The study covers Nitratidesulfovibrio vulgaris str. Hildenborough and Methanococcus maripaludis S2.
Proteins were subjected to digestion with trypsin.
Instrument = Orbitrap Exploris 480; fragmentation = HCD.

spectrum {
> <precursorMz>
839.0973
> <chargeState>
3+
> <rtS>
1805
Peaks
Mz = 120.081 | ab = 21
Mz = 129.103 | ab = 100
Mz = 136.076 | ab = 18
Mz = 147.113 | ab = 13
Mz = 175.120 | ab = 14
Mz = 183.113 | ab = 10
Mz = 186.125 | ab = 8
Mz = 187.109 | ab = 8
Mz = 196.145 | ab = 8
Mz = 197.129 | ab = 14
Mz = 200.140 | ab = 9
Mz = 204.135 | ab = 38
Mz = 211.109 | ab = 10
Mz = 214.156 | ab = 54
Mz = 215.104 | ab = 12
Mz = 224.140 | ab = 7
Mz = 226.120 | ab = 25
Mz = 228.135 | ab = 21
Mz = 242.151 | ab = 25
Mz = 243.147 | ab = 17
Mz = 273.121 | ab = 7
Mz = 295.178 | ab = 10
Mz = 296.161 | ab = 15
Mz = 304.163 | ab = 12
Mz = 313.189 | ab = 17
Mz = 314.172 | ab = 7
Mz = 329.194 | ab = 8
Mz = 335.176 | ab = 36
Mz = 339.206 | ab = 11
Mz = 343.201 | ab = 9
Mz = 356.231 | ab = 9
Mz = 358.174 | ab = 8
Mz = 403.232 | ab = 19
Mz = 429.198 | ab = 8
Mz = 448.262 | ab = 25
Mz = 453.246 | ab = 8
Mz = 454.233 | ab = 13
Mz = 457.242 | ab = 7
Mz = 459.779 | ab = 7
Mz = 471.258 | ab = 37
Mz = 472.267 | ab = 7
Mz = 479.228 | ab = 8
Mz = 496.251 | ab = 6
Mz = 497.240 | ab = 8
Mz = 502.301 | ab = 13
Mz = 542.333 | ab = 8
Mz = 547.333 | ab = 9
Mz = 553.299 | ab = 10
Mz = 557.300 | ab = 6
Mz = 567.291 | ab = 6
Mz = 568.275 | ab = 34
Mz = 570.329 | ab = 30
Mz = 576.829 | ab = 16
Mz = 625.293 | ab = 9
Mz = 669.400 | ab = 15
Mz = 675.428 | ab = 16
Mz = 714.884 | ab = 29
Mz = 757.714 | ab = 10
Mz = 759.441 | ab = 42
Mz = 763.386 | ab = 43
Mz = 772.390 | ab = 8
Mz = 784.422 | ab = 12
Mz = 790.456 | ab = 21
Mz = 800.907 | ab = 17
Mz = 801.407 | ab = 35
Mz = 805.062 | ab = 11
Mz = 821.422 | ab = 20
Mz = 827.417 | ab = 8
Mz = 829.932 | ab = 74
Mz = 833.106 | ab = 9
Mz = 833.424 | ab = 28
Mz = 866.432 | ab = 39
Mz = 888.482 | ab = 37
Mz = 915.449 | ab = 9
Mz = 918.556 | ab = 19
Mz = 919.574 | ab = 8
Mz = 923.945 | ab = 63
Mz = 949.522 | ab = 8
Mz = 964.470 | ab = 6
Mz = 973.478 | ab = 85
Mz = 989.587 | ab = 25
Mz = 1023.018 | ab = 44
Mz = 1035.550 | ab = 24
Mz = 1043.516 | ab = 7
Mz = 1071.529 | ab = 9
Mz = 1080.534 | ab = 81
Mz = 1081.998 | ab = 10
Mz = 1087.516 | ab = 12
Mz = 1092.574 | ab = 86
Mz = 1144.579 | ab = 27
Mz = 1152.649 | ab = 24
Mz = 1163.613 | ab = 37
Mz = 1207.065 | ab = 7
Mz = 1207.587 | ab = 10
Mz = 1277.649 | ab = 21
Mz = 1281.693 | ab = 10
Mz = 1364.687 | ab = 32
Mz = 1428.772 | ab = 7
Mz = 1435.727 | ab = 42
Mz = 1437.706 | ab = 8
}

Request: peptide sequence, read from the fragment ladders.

With a charge of 3+, the precursor at m/z 839.0973 amounts to 2514.270 Da as a neutral molecule.

Take water plus a proton (19.018) as the start and read the y series from the C-terminus:
y1 147.113: +128.095 = K
y2 204.135: +57.022 = G
y3 335.176: +131.041 = M
y4 448.262: +113.086 = L/I
y5 547.333: +99.071 = V
y6 675.428: +128.095 = K
y7 790.456: +115.028 = D
y8 918.556: +128.100 = K
y9 989.587: +71.031 = A
y10 1152.649: +163.062 = Y
y11 1281.693: +129.044 = E
y12 1428.772: +147.079 = F
Last y ion to whole peptide (MH+): 1086.51 = unidentified residues

In the b series, reading runs from the N-terminus and begins at a proton (1.007):
b2 228.135: +227.128 = a gap, perhaps A + R, or L/I + N, or Q + V
b3 356.231: +128.096 = K
b4 471.258: +115.027 = D
b5 570.329: +99.071 = V
b6 669.400: +99.071 = V
b7 784.422: +115.022 = D
b(n) 1087.516: +303.094 = unidentified residues

Combined: {227.128}KDVVD{303.094}FEYAKDKVLMGK. These steps give only the mass of each gap. Read L as L or I.

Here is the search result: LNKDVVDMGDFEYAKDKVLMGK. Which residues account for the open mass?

LN accounts for the 227.128 gap (calc. 227.127).
MGD accounts for the 303.094 gap (calc. 303.089).
The peptide's calculated mass is 2514.250 Da.

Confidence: almost certain
Peak identities: {"147.113": "y1", "204.135": "y2", "335.176": "y3", "448.262": "y4", "547.333": "y5", "675.428": "y6", "790.456": "y7", "918.556": "y8", "459.779": "y8++", "989.587": "y9", "1152.649": "y10", "576.829": "y10++", "1281.693": "y11", "1428.772": "y12", "714.884": "y12++", "772.390": "y13++", "800.907": "y14++", "866.432": "y15++", "923.945": "y16++", "973.478": "y17++", "1023.018": "y18++", "1080.534": "y19++", "1144.579": "y20++", "228.135": "b2", "356.231": "b3", "471.258": "b4", "570.329": "b5", "669.400": "b6", "784.422": "b7", "1087.516": "b10", "129.103": "y1-H2O", "186.125": "y2-H2O", "187.109": "y2-NH3", "763.386": "y13-H2O++", "964.470": "y17-H2O++", "1071.529": "y19-H2O++", "211.109": "b2-NH3", "339.206": "b3-NH3", "453.246": "b4-H2O", "454.233": "b4-NH3", "553.299": "b5-NH3", "200.140": "a2", "542.333": "a5", "833.424": "precursor-NH3+++", "215.104": "DV internal", "243.147": "NK internal", "314.172": "DVV internal", "343.201": "KDV internal", "358.174": "NKD internal", "429.198": "DVVD internal", "457.242": "NKDV internal", "120.081": "imm(F)", "136.076": "imm(Y)"}
Likely also present: QIASNAGFEGSIVVER/2 at m/z 838.94, with y1 175.120, b2 242.151, y2 304.163, b3 313.189, y3 403.232, y4 502.301, y7 759.441, y8 888.482, y9 1035.550, y10 1092.574, y11 1163.613, y12 1277.649, y13 1364.687, y14 1435.727